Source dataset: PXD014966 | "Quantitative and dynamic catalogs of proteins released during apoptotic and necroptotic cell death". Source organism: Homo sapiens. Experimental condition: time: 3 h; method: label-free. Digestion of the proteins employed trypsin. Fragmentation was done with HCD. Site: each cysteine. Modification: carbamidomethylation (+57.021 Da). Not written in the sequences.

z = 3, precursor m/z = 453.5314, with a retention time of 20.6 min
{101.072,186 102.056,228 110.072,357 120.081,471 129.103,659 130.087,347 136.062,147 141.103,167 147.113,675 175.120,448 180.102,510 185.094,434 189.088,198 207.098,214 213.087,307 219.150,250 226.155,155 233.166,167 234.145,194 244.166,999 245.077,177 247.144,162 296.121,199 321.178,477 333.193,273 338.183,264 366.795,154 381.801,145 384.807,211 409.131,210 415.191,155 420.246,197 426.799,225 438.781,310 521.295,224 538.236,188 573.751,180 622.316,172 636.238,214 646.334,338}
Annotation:
* 147.113 = y1+ +K
* 333.193 = y2+ +W
* 538.236 = y8++
* 573.751 = y9++ +A
* 415.191 = y10+++ +P
* 213.087 = b2+ +DP
* 129.103 = y1-H2O+
* 130.087 = y1-NH3+
* 185.094 = a2+
* 101.072 = Imm-Q
* 110.072 = Imm-H
Best candidate: DPASDQM[Oxidation]QHWK
Match confidence: 0.90
Other candidates: none
Chemical formula: C57H83N17O20S | Backbone bonds with an ion: 5 of 10 | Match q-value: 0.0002 | Source protein: Catalase (CAT, P04040) | Location: 6-16 | Taxon: Homo sapiens | Neutral mass: 1357.572 Da | Residues the ladder does not order: S4-H9